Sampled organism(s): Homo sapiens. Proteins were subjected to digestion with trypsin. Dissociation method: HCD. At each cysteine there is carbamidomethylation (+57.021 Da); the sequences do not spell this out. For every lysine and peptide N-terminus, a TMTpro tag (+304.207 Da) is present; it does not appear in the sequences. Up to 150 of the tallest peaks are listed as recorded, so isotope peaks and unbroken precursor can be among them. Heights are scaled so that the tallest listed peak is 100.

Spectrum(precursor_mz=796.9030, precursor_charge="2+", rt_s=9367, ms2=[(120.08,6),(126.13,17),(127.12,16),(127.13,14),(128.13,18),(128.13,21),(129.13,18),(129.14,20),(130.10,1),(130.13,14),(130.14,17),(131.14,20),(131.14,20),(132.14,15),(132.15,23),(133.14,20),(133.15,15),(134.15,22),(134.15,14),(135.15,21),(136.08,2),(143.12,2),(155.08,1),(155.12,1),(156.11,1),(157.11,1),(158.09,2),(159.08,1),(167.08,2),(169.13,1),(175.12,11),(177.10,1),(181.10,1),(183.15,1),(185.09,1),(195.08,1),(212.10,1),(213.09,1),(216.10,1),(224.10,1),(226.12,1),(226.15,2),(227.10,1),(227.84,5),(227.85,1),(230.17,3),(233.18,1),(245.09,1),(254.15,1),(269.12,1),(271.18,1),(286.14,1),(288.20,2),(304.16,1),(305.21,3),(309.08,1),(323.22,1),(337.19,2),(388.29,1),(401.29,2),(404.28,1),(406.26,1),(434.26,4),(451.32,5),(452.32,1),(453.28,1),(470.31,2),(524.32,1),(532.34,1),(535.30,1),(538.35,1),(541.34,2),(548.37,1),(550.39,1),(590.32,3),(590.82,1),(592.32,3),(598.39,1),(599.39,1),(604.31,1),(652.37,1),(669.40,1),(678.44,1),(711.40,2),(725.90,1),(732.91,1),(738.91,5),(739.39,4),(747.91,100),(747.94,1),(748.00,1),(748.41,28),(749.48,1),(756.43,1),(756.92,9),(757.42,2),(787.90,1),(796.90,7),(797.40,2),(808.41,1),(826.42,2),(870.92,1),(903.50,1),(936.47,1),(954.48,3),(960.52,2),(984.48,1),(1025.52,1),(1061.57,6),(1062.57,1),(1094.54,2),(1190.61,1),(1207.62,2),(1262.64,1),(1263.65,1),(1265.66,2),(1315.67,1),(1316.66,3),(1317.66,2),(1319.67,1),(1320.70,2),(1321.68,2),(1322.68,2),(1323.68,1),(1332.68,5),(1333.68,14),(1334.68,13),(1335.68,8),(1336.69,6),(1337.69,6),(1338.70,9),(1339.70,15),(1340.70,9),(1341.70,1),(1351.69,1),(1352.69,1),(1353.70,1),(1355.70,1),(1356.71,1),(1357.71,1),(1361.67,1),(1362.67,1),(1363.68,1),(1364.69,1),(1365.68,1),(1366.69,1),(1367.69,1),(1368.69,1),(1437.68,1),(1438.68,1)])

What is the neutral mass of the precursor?
The calculation (m/z − 1.00728) × 2 returns 1591.791 Da.

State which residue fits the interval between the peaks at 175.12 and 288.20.
A residue mass of 113.08, that of leucine or isoleucine (L/I), matches the observed gap of 113.08.

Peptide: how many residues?
It contains 11 residues.

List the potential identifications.
ETGFSQAS(ph)LLR, 0.99

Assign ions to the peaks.
immonium F at 120.08 | reporter at 126.13 | reporter at 127.12 | reporter at 127.13 | reporter at 128.13 | reporter at 128.13 | reporter at 129.13 | reporter at 129.14 | reporter at 130.13 | reporter at 130.14 | reporter at 131.14 | reporter at 131.14 | reporter at 132.14 | reporter at 132.15 | reporter at 133.14 | reporter at 133.15 | reporter at 134.15 | reporter at 134.15 | reporter at 135.15 | y1-H2O at 157.11 | y1-NH3 at 158.09 | internal TG at 159.08 | y1 at 175.12 | internal SQ at 216.10 | y2-NH3 at 271.18 | y2 at 288.20 | tag ion at 305.21 | y3 at 401.29 | a1 at 406.26 | b1 at 434.26 | y4-H3PO4 at 470.31 | b2 at 535.30 | y5-H3PO4 at 541.34 | b3 at 592.32 | y6-H3PO4 at 669.40 | a4 at 711.40 | b4 at 739.39 | parent-H3PO4(2+) at 747.91 | parent-H3PO4(2+) isotope at 748.41 | y7-H3PO4 at 756.43 | parent-H2O(2+) at 787.90 | parent(2+) at 796.90 | parent(2+) isotope at 797.40 | b5-H2O at 808.41 | b5 at 826.42 | y8-H3PO4 at 903.50 | b6-H2O at 936.47 | b6 at 954.48 | y9-H3PO4 at 960.52 | b7 at 1025.52 | y10-H3PO4 at 1061.57 | y10-H3PO4 isotope at 1062.57 | b8-H3PO4 at 1094.54 | b9-H3PO4 at 1207.62

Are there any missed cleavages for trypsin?
Count: 0.

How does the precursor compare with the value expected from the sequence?
Calculation gives m/z 796.9039, hence an error of -1.1 ppm.

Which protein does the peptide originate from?
Calcineurin B homologous protein 2 (CHP2, O43745), residues 20 to 30.